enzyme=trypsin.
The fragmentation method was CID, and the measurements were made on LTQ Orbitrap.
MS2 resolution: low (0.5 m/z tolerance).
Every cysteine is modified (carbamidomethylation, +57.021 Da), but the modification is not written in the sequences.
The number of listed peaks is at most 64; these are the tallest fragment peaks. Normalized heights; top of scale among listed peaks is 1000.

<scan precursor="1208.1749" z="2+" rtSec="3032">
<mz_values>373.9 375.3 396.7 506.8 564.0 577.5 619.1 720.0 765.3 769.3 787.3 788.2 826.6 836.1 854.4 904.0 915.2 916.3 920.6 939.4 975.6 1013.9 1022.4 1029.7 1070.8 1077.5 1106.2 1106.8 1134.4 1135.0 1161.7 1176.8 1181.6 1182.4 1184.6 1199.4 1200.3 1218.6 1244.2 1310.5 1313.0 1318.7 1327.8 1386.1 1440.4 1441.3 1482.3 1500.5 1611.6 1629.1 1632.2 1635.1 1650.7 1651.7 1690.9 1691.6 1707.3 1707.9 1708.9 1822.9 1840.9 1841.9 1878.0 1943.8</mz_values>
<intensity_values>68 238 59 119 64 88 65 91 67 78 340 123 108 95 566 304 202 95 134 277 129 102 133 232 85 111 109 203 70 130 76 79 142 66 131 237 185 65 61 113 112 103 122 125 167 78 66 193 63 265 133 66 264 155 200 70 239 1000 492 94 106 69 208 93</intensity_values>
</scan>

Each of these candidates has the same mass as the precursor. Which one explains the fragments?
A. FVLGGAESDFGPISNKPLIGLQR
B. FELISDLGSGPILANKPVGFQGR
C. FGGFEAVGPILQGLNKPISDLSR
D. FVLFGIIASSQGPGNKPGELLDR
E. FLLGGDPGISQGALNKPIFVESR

Candidate C. Compare the matched b and y ions: 2 for A, 4 for B, 21 for C, 3 for D and 5 for E.

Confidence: fairly confident
Annotated peaks: 375.3 = y3 | 765.3 = b8 | 769.3 = y7-H2O | 787.3 = y7 | 788.2 = y7 isotope | 854.4 = y16 2+ | 904.0 = y17 2+ | 915.2 = y8 | 916.3 = y8 isotope | 939.4 = y18 2+ | 975.6 = b10 | 1077.5 = y20 2+ or b21 2+ | 1106.2 = y21 2+ | 1134.4 = y22 2+ | 1181.6 = y11-H2O | 1310.5 = y12-NH3 | 1327.8 = y12 | 1440.4 = y13 | 1441.3 = y13 isotope | 1500.5 = b15 | 1611.6 = b16-NH3 | 1650.7 = y15 | 1651.7 = y15 isotope | 1690.9 = y16-NH3 | 1707.9 = y16 | 1708.9 = y16 isotope | 1878.0 = y18